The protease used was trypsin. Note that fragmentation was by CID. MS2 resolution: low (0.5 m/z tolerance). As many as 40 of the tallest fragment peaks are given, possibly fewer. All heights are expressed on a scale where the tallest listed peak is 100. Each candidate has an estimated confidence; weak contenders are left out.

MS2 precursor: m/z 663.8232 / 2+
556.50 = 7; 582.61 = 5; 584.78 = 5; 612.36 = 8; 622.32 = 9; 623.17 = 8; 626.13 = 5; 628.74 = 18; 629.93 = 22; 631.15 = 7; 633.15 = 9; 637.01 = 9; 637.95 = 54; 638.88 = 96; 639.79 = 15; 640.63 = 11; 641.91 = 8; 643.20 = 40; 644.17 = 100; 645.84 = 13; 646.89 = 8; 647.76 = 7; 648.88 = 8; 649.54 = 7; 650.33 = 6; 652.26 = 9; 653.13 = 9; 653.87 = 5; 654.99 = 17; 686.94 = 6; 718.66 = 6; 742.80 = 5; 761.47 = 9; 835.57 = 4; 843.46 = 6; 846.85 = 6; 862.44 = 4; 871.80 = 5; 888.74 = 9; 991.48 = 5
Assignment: (+57.02)-DYETATLSEIK
Estimated confidence: 0.20
Runners-up: D(+57.02)YETATLSEIK (confidence 0.15)
The doubt is over which residue is modified.
Neutral mass: 1325.632 Da
Peak labels (best match): b_5 at 637.01, precursor-H2O^2+ at 654.99, y_7 at 761.47, y_8 at 862.44, y_9 at 991.48